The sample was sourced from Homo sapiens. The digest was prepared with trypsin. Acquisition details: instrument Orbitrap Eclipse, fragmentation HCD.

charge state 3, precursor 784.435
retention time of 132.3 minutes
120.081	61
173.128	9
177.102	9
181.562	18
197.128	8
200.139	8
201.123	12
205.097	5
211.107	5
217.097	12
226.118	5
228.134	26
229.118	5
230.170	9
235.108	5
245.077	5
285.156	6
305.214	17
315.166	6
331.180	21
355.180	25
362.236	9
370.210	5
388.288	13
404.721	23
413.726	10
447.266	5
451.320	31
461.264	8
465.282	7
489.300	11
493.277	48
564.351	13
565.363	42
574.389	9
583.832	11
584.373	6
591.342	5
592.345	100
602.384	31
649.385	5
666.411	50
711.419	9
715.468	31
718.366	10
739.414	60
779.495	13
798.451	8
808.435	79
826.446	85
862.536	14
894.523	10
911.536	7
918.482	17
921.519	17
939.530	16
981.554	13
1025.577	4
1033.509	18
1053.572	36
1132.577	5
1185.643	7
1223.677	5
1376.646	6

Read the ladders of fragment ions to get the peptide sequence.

A precursor at m/z 784.435 with charge 3+ means a neutral mass of 2350.283 Da.

y ladder as read from the C-terminus, with water plus a proton (19.018) as the base:
y1 451.320: +432.302 = K(+304.21)
y2 565.363: +114.043 = N
y3 666.411: +101.048 = T
y4 779.495: +113.084 = L/I
y5 894.523: +115.028 = D
y6 981.554: +87.031 = S
y8 1185.643: +204.089 = a gap that could be F + G
From the last y ion up to MH+: 1165.65 = a gap (residues unknown)

b ladder from the N-terminus, baseline proton = 1.007:
b1 362.236: +361.229 = G with the terminal +304.21
b2 493.277: +131.041 = M
b3 592.345: +99.068 = V
b4 739.414: +147.069 = F
b5 826.446: +87.032 = S
b6 939.530: +113.084 = L/I
b7 1053.572: +114.042 = N
b9 1223.677: +170.105 = a gap that could be A + V, or G + L/I

Given the precursor mass, the b ion at 1053.572 and the y ion at 1185.643 break bonds that are 113.08 apart: L/I
Given the precursor mass, the b ion at 1223.677 and the y ion at 1185.643 break bonds that are 57.02 apart: G
Given the precursor mass, the b ion at 1223.677 and the y ion at 981.554 break bonds that are 147.07 apart: F

For the matched peptide, (+304.21)-GMVFSINLGFSDLTNK(+304.21), the calculated mass is 2350.285 Da. The mass differences alone cannot distinguish L from I.

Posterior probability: 0.99
Assigned peaks:
ion	m/z
immonium F	120.081
internal SI-28	173.128
internal GF-28	177.102
internal IN-28	200.139
internal SI	201.123
internal GF	205.097
internal FS-18	217.097
internal IN	228.134
internal DL	229.118
internal FS	235.108
internal NLG	285.156
cleaved tag	305.214
internal SIN	315.166
b1	362.236
y1	451.320
a2	465.282
b2	493.277
a3	564.351
y2	565.363
b3	592.345
y3-17	649.385
y3	666.411
a4	711.419
b4	739.414
y4	779.495
a5	798.451
b5-18	808.435
b5	826.446
y5	894.523
a6	911.536
b6-18	921.519
b6	939.530
y6	981.554
a7	1025.577
b7	1053.572
y8	1185.643
b9	1223.677